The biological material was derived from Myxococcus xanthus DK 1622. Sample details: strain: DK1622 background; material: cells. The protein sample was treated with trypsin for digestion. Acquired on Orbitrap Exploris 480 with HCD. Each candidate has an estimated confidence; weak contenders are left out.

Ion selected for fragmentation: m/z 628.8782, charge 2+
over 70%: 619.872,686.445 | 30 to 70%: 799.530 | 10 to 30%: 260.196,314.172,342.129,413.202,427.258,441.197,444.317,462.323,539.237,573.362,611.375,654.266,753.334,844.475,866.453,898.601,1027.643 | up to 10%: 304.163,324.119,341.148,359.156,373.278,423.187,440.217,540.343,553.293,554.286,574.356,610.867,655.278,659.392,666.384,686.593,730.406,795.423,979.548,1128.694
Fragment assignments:
260.20: y2
373.28: y3
444.32: y4
573.36: y5
686.45: y6
799.53: y7
898.60: y8
1027.64: y9
1128.69: y10
359.16: b3
341.15: b3-H2O
342.13: b3-NH3
440.22: b4-H2O
441.20: b4-NH3
553.29: b5-H2O
554.29: b5-NH3
666.38: b6-H2O
795.42: b7-H2O
866.45: b8-H2O
979.55: b9-H2O
619.87: precursor-H2O 2+
314.17: int. LEA
427.26: int. ILEA
Likeliest peptide: QTEVILEALLK 50% or QTEVLLEALLK 50%
Mass alone cannot separate the I and L versions.